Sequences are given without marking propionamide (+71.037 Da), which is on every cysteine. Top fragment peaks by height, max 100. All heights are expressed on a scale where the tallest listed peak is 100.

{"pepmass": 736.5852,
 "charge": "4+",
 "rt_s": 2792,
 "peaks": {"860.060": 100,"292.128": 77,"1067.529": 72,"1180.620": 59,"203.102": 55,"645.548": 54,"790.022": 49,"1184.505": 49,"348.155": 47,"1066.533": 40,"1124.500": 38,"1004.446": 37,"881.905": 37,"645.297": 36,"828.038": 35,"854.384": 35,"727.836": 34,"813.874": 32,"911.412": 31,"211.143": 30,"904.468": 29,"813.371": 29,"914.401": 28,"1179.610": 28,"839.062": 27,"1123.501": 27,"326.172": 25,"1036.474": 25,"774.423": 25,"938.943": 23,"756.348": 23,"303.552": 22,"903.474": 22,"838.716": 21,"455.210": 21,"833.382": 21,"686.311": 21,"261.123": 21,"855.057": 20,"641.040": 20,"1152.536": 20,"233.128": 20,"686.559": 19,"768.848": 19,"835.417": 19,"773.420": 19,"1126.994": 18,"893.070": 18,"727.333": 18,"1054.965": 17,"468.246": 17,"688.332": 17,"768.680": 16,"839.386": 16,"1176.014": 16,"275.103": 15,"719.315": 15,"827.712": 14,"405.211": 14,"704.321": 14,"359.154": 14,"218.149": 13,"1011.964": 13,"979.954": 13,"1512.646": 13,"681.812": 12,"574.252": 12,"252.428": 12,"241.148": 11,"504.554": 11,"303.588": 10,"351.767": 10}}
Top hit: TTYPIDETM(ox)IHNGPPHSSNFGYSYAK
Match confidence: 0.99
Mods: oxidation on M9 | Molecular formula: C131H187N33O43S | Theoretical neutral mass: 2942.3181 Da | Share of listed intensity explained: 45% | Bond coverage: 17 of 25 | From protein: GDP-L-fucose synthase (GFUS, A0A3Q1M2A1) | Residues the ladder does not order: E7-T8, M9-I10, P14-H16, S18-N19, G21-Y22, A25-K26
Assigned peaks:
203.102 b2
218.149 y2
326.172 PID internal
348.155 b3-H2O
455.210 PIDE internal
468.246 y4
645.297 y23++++
645.548 y23++++ iso1
688.332 y6
719.315 y13-NH3++
727.836 y13++
756.348 y14++
790.022 y21+++
813.371 y15++
813.874 y15++ iso1
827.712 y22+++
833.382 b15-H2O++
855.057 b23+++
860.060 y23+++
881.905 y16++
914.401 y24+++
979.954 y18-CH4SO++
1011.964 y18++
1036.474 y9
1054.965 b19++
1123.501 y10
1126.994 y20++
1176.014 y21-NH3++
1184.505 y21++

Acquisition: Species of origin: Bos taurus. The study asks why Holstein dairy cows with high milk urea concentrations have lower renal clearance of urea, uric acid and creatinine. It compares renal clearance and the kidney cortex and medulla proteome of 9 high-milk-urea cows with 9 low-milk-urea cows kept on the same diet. Sample conditions: strain: German Holstein; material: kidney cortex and medulla; medium: total mixed ration, 15% crude protein. Proteins were cut into peptides with trypsin. The mass spectrometer was Q Exactive HF.